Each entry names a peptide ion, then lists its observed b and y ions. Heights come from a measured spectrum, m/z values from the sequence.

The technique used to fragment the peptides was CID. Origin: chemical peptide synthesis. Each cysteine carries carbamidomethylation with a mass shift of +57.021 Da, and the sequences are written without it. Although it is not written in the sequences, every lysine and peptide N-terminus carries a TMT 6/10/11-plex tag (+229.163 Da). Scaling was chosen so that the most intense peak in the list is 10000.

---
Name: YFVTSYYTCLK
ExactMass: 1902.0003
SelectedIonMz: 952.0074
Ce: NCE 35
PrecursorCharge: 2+
moz: [376.276,393.234,489.360,540.302,632.826,639.370,649.390,740.418,750.438,755.894,827.450,913.501,990.513,1076.565,1153.577,1163.597,1254.624,1264.645,1363.713,1414.655,1510.781,1527.739]
relInt: [3501,4700,1500,7402,100,6401,3101,3899,5200,100,2900,7202,2300,4700,2800,6602,1400,10000,3701,700,4500,1000]
ann: ["y(1)","b(1)","y(2)","b(2)","y(8)²⁺","b(3)","y(3)","b(4)","y(4)","y(10)²⁺","b(5)","y(5)","b(6)","y(6)","b(7)","y(7)","b(8)","y(8)","y(9)","b(9)","y(10)","b(10)"]

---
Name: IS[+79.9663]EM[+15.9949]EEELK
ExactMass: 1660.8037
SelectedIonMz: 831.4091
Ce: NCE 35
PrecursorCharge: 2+
moz: [343.254,376.276,489.360,510.253,512.265,576.786,618.402,639.295,747.445,786.331,876.488,915.373,1023.523,1044.416,1152.566,1173.458,1286.542,1319.564]
relInt: [4038,10000,8787,2828,101,505,6464,3738,7071,3131,3333,2525,5656,2525,9191,3536,2828,2120]
ann: ["b(1)","y(1)","y(2)","b(2)","y(6)²⁺","y(7)²⁺","y(3)","b(3)","y(4)","b(4)","y(5)","b(5)","y(6)","b(6)","y(7)","b(7)","b(8)","y(8)"]

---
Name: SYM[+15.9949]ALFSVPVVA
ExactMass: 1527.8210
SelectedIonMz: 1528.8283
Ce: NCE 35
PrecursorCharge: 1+
moz: [480.266,627.301,698.338,811.422,958.491,1045.523,1144.591,1241.644,1340.712,1439.781]
relInt: [364,364,909,2363,4546,5454,10000,182,2181,3818]
ann: ["b(2)","b(3)","b(4)","b(5)","b(6)","b(7)","b(8)","b(9)","b(10)","b(11)"]

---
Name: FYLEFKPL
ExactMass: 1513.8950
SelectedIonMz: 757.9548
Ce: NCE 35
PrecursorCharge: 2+
moz: [377.239,540.302,586.413,643.881,653.386,692.407,733.481,782.429,862.524,929.497,975.608,1138.671,1286.755]
relInt: [800,1000,400,10000,900,600,1000,1300,700,600,700,900,300]
ann: ["b(1)","b(2)","y(3)","b(6)²⁺","b(3)","b(7)²⁺","y(4)","b(4)","y(5)","b(5)","y(6)","y(7)","b(6)"]

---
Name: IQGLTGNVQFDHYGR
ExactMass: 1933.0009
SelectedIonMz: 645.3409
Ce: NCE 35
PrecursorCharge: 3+
moz: [232.140,266.635,324.148,343.254,395.204,397.683,461.712,471.313,511.246,528.334,532.263,568.268,596.778,641.418,703.844,732.355,742.466,770.409,794.358,796.384,799.488,851.941,880.452,913.530,922.417,1012.599,1021.485,1135.528,1140.657,1192.549,1287.726,1293.597,1402.753]
relInt: [1190,2025,834,1548,3692,2381,4169,4881,3811,4407,7977,834,1429,953,834,1072,4169,3096,10000,1548,3811,2858,1786,8453,9169,2858,1072,595,1072,595,357,357,953]
ann: ["y(2)","y(4)²⁺","y(5)²⁺","b(1)","y(3)","y(6)²⁺","y(7)²⁺","b(2)","y(8)²⁺","b(3)","y(4)","y(9)²⁺","y(10)²⁺","b(4)","y(12)²⁺","y(13)²⁺","b(5)","b(12)²⁺","y(6)","y(14)²⁺","b(6)","b(13)²⁺","b(14)²⁺","b(7)","y(7)","b(8)","y(8)","y(9)","b(9)","y(10)","b(10)","y(11)","b(11)"]

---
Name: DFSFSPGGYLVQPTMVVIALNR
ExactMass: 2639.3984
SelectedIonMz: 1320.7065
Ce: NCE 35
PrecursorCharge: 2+
moz: [402.246,473.283,492.266,579.298,586.367,621.355,685.436,726.366,727.432,784.504,808.963,813.398,837.474,865.985,910.451,914.511,915.544,958.027,967.472,1016.592,1024.494,1031.561,1075.077,1113.645,1148.612,1187.557,1241.703,1300.641,1340.772,1399.710,1453.856,1527.768,1616.919,1624.821,1673.941,1725.869,1730.962,1828.015,1856.909,1915.047,1955.977]
relInt: [200,1400,900,1899,900,100,1100,3301,1000,1300,500,6099,300,400,600,400,900,600,1300,700,1899,500,500,10000,2600,4199,6499,1899,2800,3799,2800,4800,1300,400,900,400,1100,8701,600,2300,600]
ann: ["y(3)","y(4)","b(2)","b(3)","y(5)","y(11)²⁺","y(6)","b(4)","y(13)²⁺","y(7)","y(14)²⁺","b(5)","y(15)²⁺","y(16)²⁺","b(6)","y(17)²⁺","y(8)","y(18)²⁺","b(7)","y(9)","b(8)","y(19)²⁺","y(20)²⁺","y(10)","y(21)²⁺","b(9)","y(11)","b(10)","y(12)","b(11)","y(13)","b(12)","y(14)","b(13)","y(15)","b(14)","y(16)","y(17)","b(15)","y(18)","b(16)"]

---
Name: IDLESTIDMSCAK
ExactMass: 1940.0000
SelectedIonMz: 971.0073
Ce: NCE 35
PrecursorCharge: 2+
moz: [343.254,376.276,447.313,458.281,571.365,607.344,694.376,700.408,787.440,825.416,888.488,940.443,1001.572,1053.527,1116.599,1154.575,1241.607,1247.639,1334.671,1370.649,1483.733,1494.702,1565.739,1598.760]
relInt: [600,1600,700,4500,1400,900,1600,3000,10000,6899,1100,2900,900,1600,6201,8999,3501,800,500,1200,2600,300,800,1400]
ann: ["b(1)","y(1)","y(2)","b(2)","b(3)","y(3)","y(4)","b(4)","b(5)","y(5)","b(6)","y(6)","b(7)","y(7)","b(8)","y(8)","y(9)","b(9)","b(10)","y(10)","y(11)","b(11)","b(12)","y(12)"]

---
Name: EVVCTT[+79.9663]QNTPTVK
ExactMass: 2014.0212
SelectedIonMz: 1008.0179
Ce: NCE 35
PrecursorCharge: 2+
moz: [359.213,376.276,458.281,475.344,557.350,576.392,673.445,717.380,729.847,774.492,779.381,818.428,828.915,888.535,999.442,1016.594,1127.500,1197.608,1241.543,1298.656,1342.591,1458.686,1540.692,1557.755,1639.760,1656.823]
relInt: [1801,6602,2000,1700,3701,300,10000,2900,300,3401,600,2200,800,3799,2000,2300,500,500,2300,1200,1700,800,500,800,1400,800]
ann: ["b(1)","y(1)","b(2)","y(2)","b(3)","y(3)","y(4)","b(4)","y(10)²⁺","y(5)","y(11)²⁺","b(5)","y(12)²⁺","y(6)","b(6)","y(7)","b(7)","y(8)","b(8)","y(9)","b(9)","y(10)","b(11)","y(11)","b(12)","y(12)"]

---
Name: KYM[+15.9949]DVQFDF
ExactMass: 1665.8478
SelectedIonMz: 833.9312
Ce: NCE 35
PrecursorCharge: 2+
moz: [506.781,556.240,587.428,620.344,693.878,751.392,1012.554,1111.622]
relInt: [2000,857,571,3428,3142,10000,857,571]
ann: ["b(4)²⁺","y(4)","b(1)","b(6)²⁺","b(7)²⁺","b(8)²⁺","b(4)","b(5)"]

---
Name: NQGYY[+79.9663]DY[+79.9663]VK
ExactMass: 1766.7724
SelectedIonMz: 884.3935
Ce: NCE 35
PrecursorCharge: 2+
moz: [344.213,376.276,472.272,475.344,529.293,620.250,648.761,692.357,718.374,833.401,935.386,1050.413,1076.430,1239.494,1293.443,1296.515,1392.511,1424.574]
relInt: [3101,7002,4299,1400,1700,800,100,2700,10000,2100,1400,9199,2300,1200,1100,5200,3701,100]
ann: ["b(1)","y(1)","b(2)","y(2)","b(3)","y(6)²⁺","y(7)²⁺","b(4)","y(3)","y(4)","b(5)","b(6)","y(5)","y(6)","b(7)","y(7)","b(8)","y(8)"]

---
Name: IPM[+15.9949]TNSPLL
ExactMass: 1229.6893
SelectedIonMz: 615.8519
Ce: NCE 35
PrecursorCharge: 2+
moz: [245.186,342.239,343.254,429.271,543.314,587.342,644.361,688.390,802.433,888.450,889.465,1099.602]
relInt: [257,5000,5000,1667,257,1539,385,513,2309,4618,10000,641]
ann: ["y(2)","y(3)","b(1)","y(4)","y(5)","b(3)","y(6)","b(4)","b(5)","y(8)","b(6)","b(8)"]